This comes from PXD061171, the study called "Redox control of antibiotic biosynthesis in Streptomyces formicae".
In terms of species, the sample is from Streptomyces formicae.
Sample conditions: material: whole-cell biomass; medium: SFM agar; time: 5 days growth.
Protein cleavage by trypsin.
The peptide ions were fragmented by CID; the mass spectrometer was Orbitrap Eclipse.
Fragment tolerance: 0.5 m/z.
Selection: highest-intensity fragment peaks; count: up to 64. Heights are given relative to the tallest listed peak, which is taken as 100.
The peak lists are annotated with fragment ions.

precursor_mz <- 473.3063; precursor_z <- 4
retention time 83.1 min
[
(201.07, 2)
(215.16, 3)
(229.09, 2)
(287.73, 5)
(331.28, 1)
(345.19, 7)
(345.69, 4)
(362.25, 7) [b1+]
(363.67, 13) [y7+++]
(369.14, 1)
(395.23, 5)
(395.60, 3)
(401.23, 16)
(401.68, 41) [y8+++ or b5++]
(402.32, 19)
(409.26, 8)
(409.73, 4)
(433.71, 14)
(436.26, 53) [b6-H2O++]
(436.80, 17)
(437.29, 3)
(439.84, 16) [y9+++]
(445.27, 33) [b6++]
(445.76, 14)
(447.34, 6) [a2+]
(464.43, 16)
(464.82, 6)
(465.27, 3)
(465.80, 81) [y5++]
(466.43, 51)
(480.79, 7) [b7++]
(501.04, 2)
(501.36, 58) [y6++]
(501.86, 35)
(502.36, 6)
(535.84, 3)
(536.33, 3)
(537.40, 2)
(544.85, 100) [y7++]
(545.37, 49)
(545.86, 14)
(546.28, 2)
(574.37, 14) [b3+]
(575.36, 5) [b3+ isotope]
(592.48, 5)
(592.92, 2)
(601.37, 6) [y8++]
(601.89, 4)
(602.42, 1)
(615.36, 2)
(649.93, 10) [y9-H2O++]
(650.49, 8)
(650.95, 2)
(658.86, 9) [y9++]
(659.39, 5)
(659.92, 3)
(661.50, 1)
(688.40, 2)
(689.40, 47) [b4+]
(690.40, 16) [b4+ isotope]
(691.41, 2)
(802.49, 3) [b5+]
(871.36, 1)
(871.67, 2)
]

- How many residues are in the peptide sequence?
  12 amino acid residues.

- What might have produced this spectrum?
  (+304.21)-GLVDLSAIRPLK(+304.21)
ID confidence: almost certain